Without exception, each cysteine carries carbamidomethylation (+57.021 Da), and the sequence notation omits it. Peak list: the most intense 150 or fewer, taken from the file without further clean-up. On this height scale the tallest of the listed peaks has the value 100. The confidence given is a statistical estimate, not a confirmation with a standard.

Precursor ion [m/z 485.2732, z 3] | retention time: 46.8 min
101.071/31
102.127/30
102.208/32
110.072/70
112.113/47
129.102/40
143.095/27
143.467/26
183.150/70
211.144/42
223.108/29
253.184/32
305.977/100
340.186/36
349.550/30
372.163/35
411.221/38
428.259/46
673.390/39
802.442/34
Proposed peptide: [Delta:H(2)C(2)]-LAEAQIEELRQK [low]
Precursor neutral mass: 1452.798 Da
Interpreted peaks:
ion	m/z
a2	183.150
a1	112.113
b2	211.144
y1-H2O	129.102
y5	673.390
b4	411.221
b3	340.186
y6	802.442
imm(Q)	101.071

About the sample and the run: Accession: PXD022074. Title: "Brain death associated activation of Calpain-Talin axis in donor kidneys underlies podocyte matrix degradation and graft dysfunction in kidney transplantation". Derived from Homo sapiens. Experimental condition: run type: fraction series; material: kidney cortex biopsy, pooled; fraction: gel slice 20. Proteins were cut into peptides with trypsin. Source instrument: Q Exactive HF.